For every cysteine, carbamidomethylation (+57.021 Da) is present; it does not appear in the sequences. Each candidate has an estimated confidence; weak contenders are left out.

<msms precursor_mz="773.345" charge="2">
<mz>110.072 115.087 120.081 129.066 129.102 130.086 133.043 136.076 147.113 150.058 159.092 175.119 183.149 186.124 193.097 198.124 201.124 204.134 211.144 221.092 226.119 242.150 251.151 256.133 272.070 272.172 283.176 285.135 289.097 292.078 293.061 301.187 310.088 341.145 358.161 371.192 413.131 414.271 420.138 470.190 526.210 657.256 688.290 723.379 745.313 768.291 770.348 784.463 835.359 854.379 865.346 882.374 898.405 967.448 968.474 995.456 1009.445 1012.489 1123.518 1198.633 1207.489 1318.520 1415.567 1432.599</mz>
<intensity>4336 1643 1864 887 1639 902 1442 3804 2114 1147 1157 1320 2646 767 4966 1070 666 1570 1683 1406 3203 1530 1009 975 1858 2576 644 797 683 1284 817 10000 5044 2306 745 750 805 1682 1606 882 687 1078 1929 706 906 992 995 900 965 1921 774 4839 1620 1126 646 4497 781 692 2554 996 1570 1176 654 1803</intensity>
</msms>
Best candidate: LPQDEQFHLQCM (prob. 99%)
PTMs: only the fixed ones | Molecular formula: C66H100N18O21S2 | Calculated mass: 1544.6752 Da | Precursor neutral mass: 1544.675 Da | Specificity: one end was not made by the enzyme | Stretches of unproven order: D4-Q6, L9-Q10
Peak identities: y1 (150.058), y2 (310.088), y5 (688.290), y6 (835.359), y9 (1207.489), y11 (1432.599), b2 (211.144), b8 (995.456), y2-H2O (292.078), y3-H2O (420.138), y10-NH3 (1318.520), y11-NH3 (1415.567), a2 (183.149), int PQD (341.145), int PQDE (470.190), int PQDEQF (745.313), immonium H (110.072), immonium F (120.081), immonium C(cam) (133.043)

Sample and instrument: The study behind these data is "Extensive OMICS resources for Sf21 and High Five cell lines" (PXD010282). The study's record names Spodoptera frugiperda and Trichoplusia ni. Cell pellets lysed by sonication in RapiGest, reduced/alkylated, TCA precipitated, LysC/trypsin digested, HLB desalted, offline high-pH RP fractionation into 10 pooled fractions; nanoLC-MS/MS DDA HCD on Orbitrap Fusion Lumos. Experimental condition: strain: Sf21; material: cells; extract: tryptic peptides, high pH reversed-phase prefractionated; method: MaxQuant Andromeda peak list, HCD FTMS. The digesting enzyme was trypsin. Fragment peaks have been charge-reduced to 1+ wherever their charge could be determined.